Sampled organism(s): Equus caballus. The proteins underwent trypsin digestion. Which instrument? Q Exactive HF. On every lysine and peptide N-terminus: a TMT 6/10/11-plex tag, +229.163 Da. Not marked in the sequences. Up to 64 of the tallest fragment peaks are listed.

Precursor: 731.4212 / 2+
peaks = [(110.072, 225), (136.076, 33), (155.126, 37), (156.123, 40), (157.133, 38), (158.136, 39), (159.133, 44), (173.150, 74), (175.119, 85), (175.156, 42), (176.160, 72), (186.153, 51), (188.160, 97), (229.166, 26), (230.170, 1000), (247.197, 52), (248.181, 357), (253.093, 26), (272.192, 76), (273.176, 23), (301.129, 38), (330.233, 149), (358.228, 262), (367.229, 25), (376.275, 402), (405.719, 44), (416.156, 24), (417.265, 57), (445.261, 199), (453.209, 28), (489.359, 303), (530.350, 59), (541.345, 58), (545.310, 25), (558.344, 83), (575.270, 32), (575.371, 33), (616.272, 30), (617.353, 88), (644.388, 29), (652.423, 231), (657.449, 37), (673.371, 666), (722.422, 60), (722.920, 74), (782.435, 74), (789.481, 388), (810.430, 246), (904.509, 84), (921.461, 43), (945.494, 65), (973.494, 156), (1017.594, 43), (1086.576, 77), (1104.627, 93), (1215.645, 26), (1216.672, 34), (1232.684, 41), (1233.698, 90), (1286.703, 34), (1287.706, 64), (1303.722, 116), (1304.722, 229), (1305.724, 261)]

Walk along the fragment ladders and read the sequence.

Precursor at m/z 731.4212 and 2+, hence neutral mass 1460.828 Da.

The y series is read from the C-terminus and starts from water plus a proton (19.018):
y1 376.275: +357.257 = K(+229.16)
y2 489.359: +113.084 = L/I
y3 652.423: +163.064 = Y
y4 789.481: +137.058 = H
y5 904.509: +115.028 = D
y6 1017.594: +113.085 = L/I
y7 1104.627: +87.033 = S
The last y ion falls 357.21 short of MH+, which corresponds to Q with the terminal +229.16

b ions, from the N-terminus, starting at a proton (1.007):
b1 358.228: +357.221 = Q with the terminal +229.16
b2 445.261: +87.033 = S
b3 558.344: +113.083 = L/I
b4 673.371: +115.027 = D
b5 810.430: +137.059 = H
b6 973.494: +163.064 = Y
b7 1086.576: +113.082 = L/I
What is left from the last b ion to MH+ less water: 357.25 = K(+229.16)

The matched peptide is QSLDHYLK, calculated mass 1460.839 Da. Note that the steps do not separate L from I.

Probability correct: 99%
What each peak is: 110.072 immonium H, 136.076 immonium Y, 230.170 cleaved tag, 253.093 int DH, 301.129 int HY, 330.233 a1, 358.228 b1, 376.275 y1, 405.719 b5 2+, 416.156 int DHY, 417.265 a2, 445.261 b2, 453.209 int SLDH, 489.359 y2, 530.350 a3, 558.344 b3, 652.423 y3, 673.371 b4, 722.422 precursor-H2O 2+, 722.920 precursor-NH3 2+, 782.435 a5, 789.481 y4, 810.430 b5, 904.509 y5, 945.494 a6, 973.494 b6, 1017.594 y6, 1086.576 b7, 1104.627 y7